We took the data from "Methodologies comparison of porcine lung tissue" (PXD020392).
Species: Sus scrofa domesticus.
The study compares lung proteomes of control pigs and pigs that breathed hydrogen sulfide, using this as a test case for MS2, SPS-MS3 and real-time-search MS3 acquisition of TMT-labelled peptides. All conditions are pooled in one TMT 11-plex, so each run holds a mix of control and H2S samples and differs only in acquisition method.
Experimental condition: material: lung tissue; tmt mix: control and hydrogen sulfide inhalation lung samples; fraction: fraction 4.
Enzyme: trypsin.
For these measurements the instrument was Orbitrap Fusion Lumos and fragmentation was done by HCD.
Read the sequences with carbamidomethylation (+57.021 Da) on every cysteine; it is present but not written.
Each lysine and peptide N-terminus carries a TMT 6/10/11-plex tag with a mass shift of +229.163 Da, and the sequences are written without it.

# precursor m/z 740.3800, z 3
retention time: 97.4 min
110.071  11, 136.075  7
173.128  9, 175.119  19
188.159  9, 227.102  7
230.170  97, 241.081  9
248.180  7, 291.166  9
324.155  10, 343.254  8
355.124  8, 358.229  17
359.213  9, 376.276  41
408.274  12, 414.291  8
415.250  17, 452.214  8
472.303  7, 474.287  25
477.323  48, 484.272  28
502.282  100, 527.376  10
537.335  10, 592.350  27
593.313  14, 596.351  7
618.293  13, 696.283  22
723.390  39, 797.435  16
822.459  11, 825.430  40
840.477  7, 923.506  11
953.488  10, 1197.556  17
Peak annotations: 376.276 (y_1 +K), 477.323 (y_2 +T), 592.350 (y_3 +D), 723.390 (y_4 +M), 822.459 (y_5 +V), 923.506 (y_6 +T), 358.229 (b_1 +Q), 415.250 (b_2 +G), 502.282 (b_3 +S), 825.430 (b_6 +PPE), 953.488 (b_7 +Q), 1197.556 (b_9 +ED), 484.272 (b_3-H2O), 474.287 (a_3), 797.435 (a_6), 227.102 (PE internal), 324.155 (PPE internal), 452.214 (PPEQ internal), 696.283 (PPEQED internal), 230.170 (cleaved tag)
Peptide call: QGSPPEQEDVTVMDTK, probability 0.99
PTMs: only the fixed ones | Molecular formula: C88[13C]8H157N21[15N]2O34S | Calculated monoisotopic mass: 2218.1193 Da | Intensity explained: 75% | Cleavages seen: 12 of 15 | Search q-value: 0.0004 | Stretches of unproven order: P4-E6, E8-D9